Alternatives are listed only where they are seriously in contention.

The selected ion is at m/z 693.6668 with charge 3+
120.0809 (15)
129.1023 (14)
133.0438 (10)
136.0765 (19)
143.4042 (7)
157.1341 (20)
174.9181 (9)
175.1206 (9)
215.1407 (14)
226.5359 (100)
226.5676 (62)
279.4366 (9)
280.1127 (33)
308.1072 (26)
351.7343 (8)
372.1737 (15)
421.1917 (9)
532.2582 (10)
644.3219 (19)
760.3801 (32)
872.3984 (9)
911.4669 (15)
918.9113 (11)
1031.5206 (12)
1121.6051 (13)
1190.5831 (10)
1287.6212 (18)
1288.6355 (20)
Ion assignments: 280.11 -> a2; 760.38 -> y6; 308.11 -> b2; 1288.64 -> y11 13C; 136.08 -> Y immonium; 644.32 -> y11^2+; 1287.62 -> y11; 372.17 -> y6-NH3^2+; 120.08 -> F immonium; 215.14 -> int. TI; 1190.58 -> y10; 133.04 -> a1; 532.26 -> y4; 175.12 -> y1; 421.19 -> b3
Possible peptides:
- C[Carbamidomethyl]FIEELPTDTIVEGHYR (0.90)
Mods: carbamidomethylation on C1; Chemical formula: C92H139N23O30S; Monoisotopic mass: 2077.9779 Da; Matched intensity: 47%; Backbone bonds with an ion: 7 of 16; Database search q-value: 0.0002; Measured neutral mass: 2077.979 Da; Order not shown by the fragments: C1-F2, E4-L6, T8-I11, V12-E13, G14-Y16

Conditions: The biological material was derived from Fomitopsis pinicola. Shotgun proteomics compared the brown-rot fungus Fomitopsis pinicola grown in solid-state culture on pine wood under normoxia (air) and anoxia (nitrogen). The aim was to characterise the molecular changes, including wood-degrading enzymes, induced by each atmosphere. Protease for the digest: trypsin. The mass spectrometer used for acquisition was Orbitrap Exploris 480.